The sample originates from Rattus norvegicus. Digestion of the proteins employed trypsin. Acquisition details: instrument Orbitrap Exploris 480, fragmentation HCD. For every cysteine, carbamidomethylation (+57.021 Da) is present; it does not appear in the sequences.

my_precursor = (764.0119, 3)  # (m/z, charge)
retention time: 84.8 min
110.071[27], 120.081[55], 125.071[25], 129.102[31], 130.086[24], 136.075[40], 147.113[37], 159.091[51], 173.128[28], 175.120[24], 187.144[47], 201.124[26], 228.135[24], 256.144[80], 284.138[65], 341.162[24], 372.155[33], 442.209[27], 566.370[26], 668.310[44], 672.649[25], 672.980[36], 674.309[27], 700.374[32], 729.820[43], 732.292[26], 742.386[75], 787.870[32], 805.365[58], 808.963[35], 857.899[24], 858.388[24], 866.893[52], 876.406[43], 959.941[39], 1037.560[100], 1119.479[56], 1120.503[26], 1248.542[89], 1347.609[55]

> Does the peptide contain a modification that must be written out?
Yes. Modification entry: cyclisation to pyroglutamate on the N-terminus.

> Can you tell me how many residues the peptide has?
The peptide has 19 residues.

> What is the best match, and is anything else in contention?
[-17.0265]-QYPWGTVQVENEAHCDFVK
Estimated probability: 99%

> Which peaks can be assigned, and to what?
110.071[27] Imm-H, 120.081[55] Imm-F, 125.071[25] unassigned, 129.102[31] y1-H2O, 130.086[24] y1-NH3, 136.075[40] Imm-Y, 147.113[37] y1, 159.091[51] Imm-W, 173.128[28] internal TV-CO, 175.120[24] unassigned, 187.144[47] unassigned, 201.124[26] internal TV, 228.135[24] internal VQ, 256.144[80] internal PW-CO, 284.138[65] internal PW, 341.162[24] internal PWG, 372.155[33] b3, 442.209[27] internal PWGT, 566.370[26] unassigned, 668.310[44] y5, 672.649[25] y17³⁺, 672.980[36] y17³⁺ 13C, 674.309[27] y11²⁺, 700.374[32] unassigned, 729.820[43] y12-NH3²⁺, 732.292[26] unassigned, 742.386[75] unassigned, 787.870[32] y13²⁺, 805.365[58] y6, 808.963[35] unassigned, 857.899[24] y15-H2O²⁺, 858.388[24] y7-H2O, 866.893[52] y15²⁺, 876.406[43] y7, 959.941[39] y16²⁺, 1037.560[100] unassigned, 1119.479[56] y9, 1120.503[26] unassigned, 1248.542[89] y10, 1347.609[55] y11